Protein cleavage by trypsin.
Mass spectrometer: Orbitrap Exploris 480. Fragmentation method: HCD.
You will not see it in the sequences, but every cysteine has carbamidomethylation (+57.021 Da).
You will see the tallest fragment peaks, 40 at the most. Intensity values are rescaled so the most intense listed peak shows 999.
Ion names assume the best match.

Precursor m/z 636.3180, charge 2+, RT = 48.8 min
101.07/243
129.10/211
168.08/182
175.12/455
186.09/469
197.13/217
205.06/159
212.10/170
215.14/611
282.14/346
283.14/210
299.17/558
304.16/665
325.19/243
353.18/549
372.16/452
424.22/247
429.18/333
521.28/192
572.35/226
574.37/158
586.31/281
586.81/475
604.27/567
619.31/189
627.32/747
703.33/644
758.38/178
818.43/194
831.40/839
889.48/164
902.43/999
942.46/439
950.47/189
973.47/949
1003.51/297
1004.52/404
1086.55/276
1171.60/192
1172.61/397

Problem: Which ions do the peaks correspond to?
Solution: 175.12: y1+ +R; 304.16: y2+ +E; 604.27: y5+ +NAD; 831.40: y7+ +QV; 902.43: y8+ +A; 973.47: y9+ +A; 1086.55: y10+ +L; 186.09: b2+ +QG; 299.17: b3+ +L; 168.08: b2-H2O+; 282.14: b3-NH3+; 353.18: b4-NH3+; 424.22: b5-NH3+; 950.47: b10-H2O+; 101.07: a1+; 627.32: parent-H2O++

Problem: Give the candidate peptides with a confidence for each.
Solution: QGLAAQVNADER - confident